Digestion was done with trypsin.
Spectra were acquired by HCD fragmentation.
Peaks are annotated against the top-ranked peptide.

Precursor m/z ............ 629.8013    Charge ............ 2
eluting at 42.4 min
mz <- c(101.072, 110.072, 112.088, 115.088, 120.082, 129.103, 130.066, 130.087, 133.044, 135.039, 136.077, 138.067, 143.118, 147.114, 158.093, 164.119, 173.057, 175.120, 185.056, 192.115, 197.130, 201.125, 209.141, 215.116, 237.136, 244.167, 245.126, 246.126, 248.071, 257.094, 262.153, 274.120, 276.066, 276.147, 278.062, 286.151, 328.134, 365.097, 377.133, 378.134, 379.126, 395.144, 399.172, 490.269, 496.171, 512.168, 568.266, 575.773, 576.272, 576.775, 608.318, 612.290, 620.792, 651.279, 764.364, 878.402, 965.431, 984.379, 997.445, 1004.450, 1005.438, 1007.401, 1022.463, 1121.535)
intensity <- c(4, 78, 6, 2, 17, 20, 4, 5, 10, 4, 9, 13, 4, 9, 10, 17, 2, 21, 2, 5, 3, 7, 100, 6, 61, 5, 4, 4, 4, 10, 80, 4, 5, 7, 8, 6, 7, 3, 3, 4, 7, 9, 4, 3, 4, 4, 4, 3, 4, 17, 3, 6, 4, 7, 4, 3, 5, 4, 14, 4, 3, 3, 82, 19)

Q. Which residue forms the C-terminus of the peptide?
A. Arginine, written R.

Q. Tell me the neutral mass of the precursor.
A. 1257.588 Da, where the mass equals 2 times (m/z − 1.00728).

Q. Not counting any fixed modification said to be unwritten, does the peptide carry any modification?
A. Yes, the peptide is modified: deamidation on N5 and carbamidomethylation on C7.

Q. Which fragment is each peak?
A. imm. H = 110.07 | imm. R-NH3 = 112.09 | imm. C(cam) = 133.04 | y1-NH3 = 158.09 | y1 = 175.12 | a2 = 209.14 | b2 = 237.14 | y2-NH3 = 245.13 | y2 = 262.15 | b3-H2O = 276.15 | y4 = 490.27 | parent-H2O 2+ = 620.79 | y7 = 878.40 | b9 = 997.45 | y9-H2O = 1004.45 | y9-NH3 = 1005.44 | y9 = 1022.46 | y10 = 1121.54

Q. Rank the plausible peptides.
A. HVGSN(+0.98)LC(+57.02)LDSR [0.99]

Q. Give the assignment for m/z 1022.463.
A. The peak at m/z 1022.463 is assigned to y9, which represents the last 9 residues (GSNLCLDSR), charge 1+.

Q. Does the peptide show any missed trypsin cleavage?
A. No missed cleavages.

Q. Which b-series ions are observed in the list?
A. b2 and b9.